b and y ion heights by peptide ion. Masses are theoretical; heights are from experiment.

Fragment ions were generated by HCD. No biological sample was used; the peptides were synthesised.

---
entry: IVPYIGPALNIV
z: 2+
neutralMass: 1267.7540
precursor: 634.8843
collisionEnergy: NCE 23
mz_values: [118.086, 213.160, 231.170, 310.213, 345.213, 458.297, 473.276, 586.360, 626.387, 643.381, 683.409, 796.493, 811.471, 924.555, 1038.598, 1056.609]
intensity_values: [14, 44, 25, 7, 12, 6, 11, 41, 10, 10, 55, 18, 17, 21, 100, 33]
label: ["y1", "b2", "y2", "b3", "y3", "y4", "b4", "b5", "y6", "b6", "y7", "y8", "b8", "b9", "b10", "y10"]

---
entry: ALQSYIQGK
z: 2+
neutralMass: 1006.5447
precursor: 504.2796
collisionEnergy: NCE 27
mz_values: [147.113, 185.128, 204.134, 304.674, 313.187, 332.193, 400.219, 412.219, 445.277, 468.761, 563.282, 608.340, 676.366, 695.372, 823.431]
intensity_values: [2, 61, 26, 3, 19, 33, 5, 38, 26, 11, 2, 22, 2, 100, 73]
label: ["y1", "b2", "y2", "y5²⁺", "b3", "y3", "b4", "y7²⁺", "y4", "y8²⁺", "b5", "y5", "b6", "y6", "y7"]

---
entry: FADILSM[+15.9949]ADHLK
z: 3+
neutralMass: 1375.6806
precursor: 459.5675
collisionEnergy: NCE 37
mz_values: [147.113, 219.113, 260.197, 334.140, 365.681, 397.256, 409.197, 447.224, 465.739, 512.283, 583.320, 730.355, 817.387, 930.471]
intensity_values: [30, 59, 27, 100, 5, 81, 19, 11, 11, 27, 65, 22, 70, 27]
label: ["y1", "b2", "y2", "b3", "y6²⁺", "y3", "y7²⁺", "b4", "y8²⁺", "y4", "y5", "y6", "y7", "y8"]